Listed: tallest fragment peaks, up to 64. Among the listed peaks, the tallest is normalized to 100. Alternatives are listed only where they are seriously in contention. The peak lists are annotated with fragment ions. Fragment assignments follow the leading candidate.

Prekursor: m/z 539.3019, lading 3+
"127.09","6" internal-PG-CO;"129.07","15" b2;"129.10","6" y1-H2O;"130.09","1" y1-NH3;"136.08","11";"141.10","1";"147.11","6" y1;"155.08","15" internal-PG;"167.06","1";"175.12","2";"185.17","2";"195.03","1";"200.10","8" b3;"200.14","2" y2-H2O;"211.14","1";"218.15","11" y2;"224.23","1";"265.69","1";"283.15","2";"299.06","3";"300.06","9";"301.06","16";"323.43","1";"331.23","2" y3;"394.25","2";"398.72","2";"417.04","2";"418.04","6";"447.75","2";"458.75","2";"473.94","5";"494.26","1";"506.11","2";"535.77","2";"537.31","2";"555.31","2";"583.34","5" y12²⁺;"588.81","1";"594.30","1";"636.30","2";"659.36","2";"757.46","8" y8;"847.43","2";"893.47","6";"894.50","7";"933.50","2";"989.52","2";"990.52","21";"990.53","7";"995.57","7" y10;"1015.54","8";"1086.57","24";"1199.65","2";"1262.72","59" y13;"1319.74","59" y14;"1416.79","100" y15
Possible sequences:
1) GAAPGPGLTHGNIAAIAK 99%
PTMs: none; Elemental formula: C71H118N22O21; Bonds covered: 10 of 17; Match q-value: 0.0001; Source protein: Protein diaphanous isoform X1 (LOC113502281, A0A7E5WFW2); Residues: 485-502; Neutral mass: 1614.884 Da

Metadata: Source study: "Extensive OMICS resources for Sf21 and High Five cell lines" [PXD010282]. The study covers Spodoptera frugiperda and Trichoplusia ni. Sample details: strain: High Five; material: cells; extract: tryptic peptides, high pH reversed-phase prefractionated; method: MaxQuant Andromeda peak list, HCD FTMS. Enzymatic digestion was performed using trypsin. The peak lists were processed by MaxQuant, which moves fragments of known charge to their 1+ m/z.